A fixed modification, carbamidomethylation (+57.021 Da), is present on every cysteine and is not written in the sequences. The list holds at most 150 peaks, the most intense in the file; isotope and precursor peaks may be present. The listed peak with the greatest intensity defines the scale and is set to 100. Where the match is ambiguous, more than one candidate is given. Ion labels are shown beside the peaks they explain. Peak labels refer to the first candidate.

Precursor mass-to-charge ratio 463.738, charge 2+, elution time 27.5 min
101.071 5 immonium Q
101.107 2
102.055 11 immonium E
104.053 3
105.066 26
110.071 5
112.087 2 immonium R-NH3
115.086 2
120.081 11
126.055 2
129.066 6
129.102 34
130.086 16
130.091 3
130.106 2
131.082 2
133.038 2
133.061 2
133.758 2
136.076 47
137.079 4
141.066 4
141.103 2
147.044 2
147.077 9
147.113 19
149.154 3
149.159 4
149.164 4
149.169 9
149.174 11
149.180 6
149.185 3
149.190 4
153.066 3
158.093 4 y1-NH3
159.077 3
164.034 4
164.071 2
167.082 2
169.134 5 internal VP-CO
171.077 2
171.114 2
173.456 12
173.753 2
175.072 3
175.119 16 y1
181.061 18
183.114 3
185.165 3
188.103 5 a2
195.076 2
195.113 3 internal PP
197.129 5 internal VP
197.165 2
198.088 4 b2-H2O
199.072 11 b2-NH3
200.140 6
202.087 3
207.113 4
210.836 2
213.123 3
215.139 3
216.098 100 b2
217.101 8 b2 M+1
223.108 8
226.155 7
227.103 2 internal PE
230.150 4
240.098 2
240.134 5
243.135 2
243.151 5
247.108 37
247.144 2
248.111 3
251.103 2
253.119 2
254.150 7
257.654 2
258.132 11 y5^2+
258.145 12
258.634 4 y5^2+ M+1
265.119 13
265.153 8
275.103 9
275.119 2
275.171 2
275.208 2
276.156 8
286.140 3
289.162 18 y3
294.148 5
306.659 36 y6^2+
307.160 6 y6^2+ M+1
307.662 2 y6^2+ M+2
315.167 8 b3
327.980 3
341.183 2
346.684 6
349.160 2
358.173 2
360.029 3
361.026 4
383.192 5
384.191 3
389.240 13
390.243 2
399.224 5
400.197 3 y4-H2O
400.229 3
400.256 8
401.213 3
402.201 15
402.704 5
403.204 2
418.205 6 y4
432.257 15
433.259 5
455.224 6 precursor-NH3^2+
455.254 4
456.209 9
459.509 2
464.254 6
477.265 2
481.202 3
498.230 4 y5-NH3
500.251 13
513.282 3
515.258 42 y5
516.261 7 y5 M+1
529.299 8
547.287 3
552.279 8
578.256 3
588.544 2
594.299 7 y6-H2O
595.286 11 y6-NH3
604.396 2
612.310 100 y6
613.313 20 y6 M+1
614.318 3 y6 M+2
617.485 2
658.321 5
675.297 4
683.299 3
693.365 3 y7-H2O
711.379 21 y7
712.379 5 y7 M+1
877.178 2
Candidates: {"SQVPPEGGR": "99%"}
Formula: C38H63N13O14
Calculated mass: 925.4617 Da
Intensity explained: 43%
Backbone bonds with an ion: 6 of 8
Protein: ATP-dependent Clp protease ATP-binding subunit ClpX (clpX, Q8RHJ9)
Protein positions: 230-238
Species: Fusobacterium nucleatum
Residues whose order the peaks leave open: S1-Q2

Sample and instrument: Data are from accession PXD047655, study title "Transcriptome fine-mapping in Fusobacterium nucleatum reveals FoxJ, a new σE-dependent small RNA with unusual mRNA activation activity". The sample derives from Fusobacterium nucleatum subsp. nucleatum ATCC 23726. The enzyme used for digestion was trypsin. The peptide ions were fragmented by HCD; the mass spectrometer was Orbitrap Fusion.